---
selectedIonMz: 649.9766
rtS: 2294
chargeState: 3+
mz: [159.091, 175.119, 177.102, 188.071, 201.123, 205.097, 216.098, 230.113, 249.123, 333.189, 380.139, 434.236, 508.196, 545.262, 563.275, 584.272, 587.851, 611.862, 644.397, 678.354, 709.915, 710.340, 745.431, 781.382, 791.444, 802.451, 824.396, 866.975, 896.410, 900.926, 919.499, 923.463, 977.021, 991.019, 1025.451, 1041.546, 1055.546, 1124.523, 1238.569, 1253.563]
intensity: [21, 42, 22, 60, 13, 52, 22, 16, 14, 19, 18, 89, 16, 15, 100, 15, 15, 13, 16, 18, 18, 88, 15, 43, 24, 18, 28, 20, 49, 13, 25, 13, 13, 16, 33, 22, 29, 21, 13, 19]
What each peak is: 175.119: y1 | 333.189: y3 | 434.236: y4 | 563.275: y5 | 710.340: y6 | 781.382: y7 | 896.410: y8 | 1025.451: y9 | 1124.523: y10 | 1253.563: y11 | 900.926: y16(2+) | 205.097: b2 | 824.396: b7 | 923.463: b8 | 584.272: b10(2+) | 1238.569: b11 | 177.102: a2 | 216.098: internal SQ
ID: FGFSQKEVEDAFETSAR
Certainty: 99%
Chemical formula: C86H126N22O30; Mass error: +3.6 ppm; Matched intensity: 61%; Protein: Sorbitol dehydrogenase (SDH, Q9FJ95); Organism: Arabidopsis thaliana; Residues whose order the peaks leave open: F3-K6, S15-A16

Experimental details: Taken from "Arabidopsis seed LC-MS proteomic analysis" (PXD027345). The sample was prepared from Arabidopsis thaliana. Freeze-dried seeds extracted in Tris/sucrose/KCl/MgCl2 buffer with cycloheximide and chloramphenicol; chloroform/methanol precipitation; tryptic digest; Oasis HLB SPE cleanup; nanoAcquity 2-D UPLC coupled to Q Exactive HF. Protease: trypsin. Note that the data were acquired on Q Exactive HF with HCD fragmentation.